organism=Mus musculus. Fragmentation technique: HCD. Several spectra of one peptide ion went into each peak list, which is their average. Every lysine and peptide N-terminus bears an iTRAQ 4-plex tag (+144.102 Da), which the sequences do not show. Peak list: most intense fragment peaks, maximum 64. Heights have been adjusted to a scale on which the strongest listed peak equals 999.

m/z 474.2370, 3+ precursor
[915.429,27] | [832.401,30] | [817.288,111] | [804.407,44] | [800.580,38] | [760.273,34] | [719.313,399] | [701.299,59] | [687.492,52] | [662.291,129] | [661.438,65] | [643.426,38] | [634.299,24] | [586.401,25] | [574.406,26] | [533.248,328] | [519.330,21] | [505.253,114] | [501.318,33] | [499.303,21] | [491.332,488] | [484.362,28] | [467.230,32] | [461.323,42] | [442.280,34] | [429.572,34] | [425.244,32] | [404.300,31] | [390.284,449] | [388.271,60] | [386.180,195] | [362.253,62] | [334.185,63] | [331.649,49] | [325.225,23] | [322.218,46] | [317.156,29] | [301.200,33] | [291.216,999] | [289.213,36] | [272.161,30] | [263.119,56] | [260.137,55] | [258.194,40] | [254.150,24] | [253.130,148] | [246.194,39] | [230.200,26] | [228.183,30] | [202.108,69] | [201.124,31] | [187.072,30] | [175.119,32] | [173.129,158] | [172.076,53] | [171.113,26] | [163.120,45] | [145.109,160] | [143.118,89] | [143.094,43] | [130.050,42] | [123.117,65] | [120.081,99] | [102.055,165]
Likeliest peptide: DGS(ph)FEGLTVK
Confidence: 99%
PTMs: phosphorylation on S3
Calculated mass: 1419.6890 Da
Intensity explained: 71%
Backbone bonds with an ion: 7 of 9
Source protein: Tetratricopeptide repeat protein 7A (Ttc7a, Q8BGB2)
Position in protein: 646-655
Organism: Mus musculus
Residues whose order the peaks leave open: S3-E5
Assignments: 102.055 (imm. E), 120.081 (imm. F), 143.118 (internal GL-CO), 145.109 (intact tag), 171.113 (internal GL), 173.129 (internal TV-CO), 187.072 (internal EG), 201.124 (internal TV), 254.150 (internal GLT-H2O), 260.137 (b1), 272.161 (internal GLT), 291.216 (y1), 317.156 (b2), 322.218 (y5-H2O++), 386.180 (b3-H3PO4), 390.284 (y2), 491.332 (y3), 533.248 (b4-H3PO4), 586.401 (y4-H2O), 643.426 (y5-H2O), 661.438 (y5), 662.291 (b5-H3PO4), 719.313 (b6-H3PO4), 760.273 (b5), 817.288 (b6), 832.401 (b7-H3PO4)